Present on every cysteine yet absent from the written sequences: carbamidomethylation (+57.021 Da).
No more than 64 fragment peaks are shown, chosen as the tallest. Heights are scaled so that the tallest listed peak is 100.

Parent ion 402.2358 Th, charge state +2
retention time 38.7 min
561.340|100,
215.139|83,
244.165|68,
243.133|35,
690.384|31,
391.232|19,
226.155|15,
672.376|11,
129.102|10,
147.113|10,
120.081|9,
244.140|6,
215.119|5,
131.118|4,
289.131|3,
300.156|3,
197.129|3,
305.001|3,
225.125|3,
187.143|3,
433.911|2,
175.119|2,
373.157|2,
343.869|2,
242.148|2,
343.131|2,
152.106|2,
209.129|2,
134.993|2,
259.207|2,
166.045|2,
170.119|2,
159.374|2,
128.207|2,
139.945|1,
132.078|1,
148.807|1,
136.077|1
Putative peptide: LQ[+0.9840]GIFPK
Estimated confidence: high
Calculated mass: 802.4589 Da | Backbone bonds with an ion: 6 of 6 | Residues the ladder does not order: none
Peak assignments: imm F = 120.081, y1-H2O = 129.102, y1 = 147.113, a2 = 215.139, b2-H2O = 225.125, y2-H2O = 226.155, b2 = 243.133, b2 13C = 244.140, y2 = 244.165, b3 = 300.156, y3 = 391.232, y5 = 561.340, y6 = 690.384

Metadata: Sample source (organism): Homo sapiens. The spectra were recorded with HCD fragmentation.